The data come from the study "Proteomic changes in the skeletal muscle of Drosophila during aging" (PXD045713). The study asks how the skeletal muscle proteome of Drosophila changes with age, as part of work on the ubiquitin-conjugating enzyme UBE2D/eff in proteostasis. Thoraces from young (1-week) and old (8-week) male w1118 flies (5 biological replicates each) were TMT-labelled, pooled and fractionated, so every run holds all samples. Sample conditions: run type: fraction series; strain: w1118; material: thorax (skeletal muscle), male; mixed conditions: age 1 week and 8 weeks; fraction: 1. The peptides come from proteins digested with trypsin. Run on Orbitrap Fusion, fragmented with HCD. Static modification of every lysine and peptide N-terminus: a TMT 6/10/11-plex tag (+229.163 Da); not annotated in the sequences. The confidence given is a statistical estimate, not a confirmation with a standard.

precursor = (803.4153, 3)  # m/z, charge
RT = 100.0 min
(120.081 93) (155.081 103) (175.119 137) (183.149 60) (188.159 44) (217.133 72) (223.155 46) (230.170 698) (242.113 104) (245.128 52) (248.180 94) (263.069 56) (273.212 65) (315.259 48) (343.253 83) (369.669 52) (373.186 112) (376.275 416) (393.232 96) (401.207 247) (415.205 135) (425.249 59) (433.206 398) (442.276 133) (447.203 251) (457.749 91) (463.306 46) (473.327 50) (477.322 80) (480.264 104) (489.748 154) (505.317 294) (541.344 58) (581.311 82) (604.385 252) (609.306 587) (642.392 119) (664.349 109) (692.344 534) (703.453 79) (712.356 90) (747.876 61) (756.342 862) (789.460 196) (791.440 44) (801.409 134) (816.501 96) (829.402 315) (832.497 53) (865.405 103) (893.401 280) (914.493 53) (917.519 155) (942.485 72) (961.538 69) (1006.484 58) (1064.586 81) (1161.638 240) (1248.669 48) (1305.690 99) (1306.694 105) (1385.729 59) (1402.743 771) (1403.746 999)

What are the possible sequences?
YSEM[Oxidation]HIPGSPFQFTVGPLR (confident)

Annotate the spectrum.
m/z 175.119: y1
m/z 442.276: y4
m/z 541.344: y5
m/z 642.392: y6
m/z 789.460: y7
m/z 917.519: y8
m/z 1064.586: y9
m/z 1161.638: y10
m/z 1248.669: y11
m/z 1305.690: y12
m/z 1402.743: y13
m/z 393.232: b1
m/z 480.264: b2
m/z 609.306: b3
m/z 756.342: b4
m/z 893.401: b5
m/z 447.203: b5++
m/z 1006.484: b6
m/z 425.249: y4-NH3
m/z 1385.729: y13-NH3
m/z 692.344: b4-CH4SO
m/z 829.402: b5-CH4SO
m/z 942.485: b6-CH4SO
m/z 581.311: a3
m/z 865.405: a5
m/z 155.081: internal PG
m/z 217.133: internal PF-CO
m/z 242.113: internal PGS
m/z 245.128: internal PF
m/z 373.186: internal PFQ
m/z 120.081: Imm-F
m/z 230.170: intact tag
m/z 1306.694: y12 13C
m/z 1403.746: y13 13C

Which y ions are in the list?
y1, y4, y5, y6, y7, y8, y9, y10, y11, y12 and y13.

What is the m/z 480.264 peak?
The peak at m/z 480.264 is b2: the first 2 residues (YS), charge 1+.

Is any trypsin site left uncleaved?
Zero missed sites.